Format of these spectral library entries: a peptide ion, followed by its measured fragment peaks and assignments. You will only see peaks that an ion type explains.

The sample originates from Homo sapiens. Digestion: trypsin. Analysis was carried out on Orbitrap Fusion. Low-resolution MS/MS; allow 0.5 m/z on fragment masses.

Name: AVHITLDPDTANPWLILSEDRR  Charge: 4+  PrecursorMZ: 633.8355
308.2 100 b3
314.3 28 y2-NH3
331.3 64 y2
421.3 52 b4
522.3 45 b5
558.4 23 y4-NH3
568.2 26 b11^2
594.5 43 y9^2
643.1 89 y10^2
700.2 55 y11^2
735.5 84 y12^2
750.5 73 b7
751.5 23 b7+i
786.0 97 y13^2
834.6 28 y14-H2O^2
843.5 43 y14^2
ID confidence: 0.99